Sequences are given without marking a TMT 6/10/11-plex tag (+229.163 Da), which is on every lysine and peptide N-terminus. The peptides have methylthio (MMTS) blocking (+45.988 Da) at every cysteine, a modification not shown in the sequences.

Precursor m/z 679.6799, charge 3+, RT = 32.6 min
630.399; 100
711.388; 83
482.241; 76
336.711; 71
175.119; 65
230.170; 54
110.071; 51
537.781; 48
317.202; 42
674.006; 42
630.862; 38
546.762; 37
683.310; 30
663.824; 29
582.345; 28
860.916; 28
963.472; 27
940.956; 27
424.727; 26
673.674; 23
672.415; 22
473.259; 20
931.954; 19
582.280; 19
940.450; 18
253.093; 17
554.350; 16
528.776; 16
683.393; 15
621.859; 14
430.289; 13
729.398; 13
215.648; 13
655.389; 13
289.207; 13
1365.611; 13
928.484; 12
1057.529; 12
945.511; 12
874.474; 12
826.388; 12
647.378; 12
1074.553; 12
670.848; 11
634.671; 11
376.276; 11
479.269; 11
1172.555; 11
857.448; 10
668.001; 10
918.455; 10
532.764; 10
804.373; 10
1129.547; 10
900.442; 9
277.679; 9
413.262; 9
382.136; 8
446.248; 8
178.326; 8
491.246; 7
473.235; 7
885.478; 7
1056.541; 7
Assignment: SPS[-18.0106]VEHDEASDLEVRR (prob. 0.80)
Ion assignments: b5 711.388; b7++ 482.241; y5++ 336.711; y1 175.119; whole tag 230.170; imm. H 110.071; y9++ 537.781; b1 317.202; precursor-NH3+++ 674.006; b8++ 546.762; b11++ 683.310; y11++ 663.824; b4 582.345; y15++ 860.916; b7 963.472; b6++ 424.727; precursor-H2O+++ 673.674; y5 672.415; y8++ 473.259; b15++ 931.954; b9++ 582.280; int. HD 253.093; a4 554.350; y9-H2O++ 528.776; a5 683.393; y3 430.289; y3++ 215.648; y5-NH3 655.389; a1 289.207; b11 1365.611; y8-NH3 928.484; y9-NH3 1057.529; y8 945.511; y7 874.474; y9 1074.553; y10-NH3 1172.555; y7-NH3 857.448; b13++ 804.373; y3-NH3 413.262; int. EHD 382.136; b7-H2O++ 473.235; y9-H2O 1056.541

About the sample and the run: The sample is from Mus musculus. Recorded for this sample: strain: C57BL/6J; material: quadriceps muscle; extract: TiO2 phosphopeptide enrichment (acetyl-lysine flow-through); sex: male; mixed groups: young, aged, aged + Corylin, pooled reference. The sample was digested using trypsin. Note that the instrument was Orbitrap Fusion Lumos.